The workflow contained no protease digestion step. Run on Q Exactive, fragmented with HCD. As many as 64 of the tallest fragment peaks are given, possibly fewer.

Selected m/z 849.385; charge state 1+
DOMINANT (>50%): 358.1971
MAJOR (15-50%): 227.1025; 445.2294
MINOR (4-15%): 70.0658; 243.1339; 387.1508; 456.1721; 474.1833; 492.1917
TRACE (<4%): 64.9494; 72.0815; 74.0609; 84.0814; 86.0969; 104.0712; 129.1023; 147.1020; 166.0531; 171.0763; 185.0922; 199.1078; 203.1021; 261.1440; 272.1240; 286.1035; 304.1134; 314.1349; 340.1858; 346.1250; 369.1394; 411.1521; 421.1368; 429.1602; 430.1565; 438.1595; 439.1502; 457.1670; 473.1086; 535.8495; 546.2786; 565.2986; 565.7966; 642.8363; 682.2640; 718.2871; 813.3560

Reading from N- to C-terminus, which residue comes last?
That is leucine or isoleucine (L/I).

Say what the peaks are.
261.1440: y(2), 358.1971: y(3), 445.2294: y(4), 546.2786: y(5), 304.1134: b(3), 492.1917: b(5), 718.2871: b(7), 243.1339: y(2)-H2O, 340.1858: y(3)-H2O, 387.1508: b(4)-H2O, 474.1833: b(5)-H2O, 185.0922: SP internal, 199.1078: PE-CO internal, 203.1021: TT internal, 227.1025: PE internal, 314.1349: SPE internal, 70.0658: immonium P, 74.0609: immonium T, 86.0969: immonium L/I

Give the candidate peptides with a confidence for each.
SDTTSPEL
Match probability: 99%

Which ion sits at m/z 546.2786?
m/z 546.2786 is identified as y(5), representing the last 5 residues (TSPEL), charge 1+.

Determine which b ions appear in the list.
b3, b5 and b7.

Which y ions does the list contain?
y2, y3, y4 and y5.

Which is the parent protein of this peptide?
Paired amphipathic helix protein Sin3a (SIN3A, Q96ST3), residues 1108 to 1115.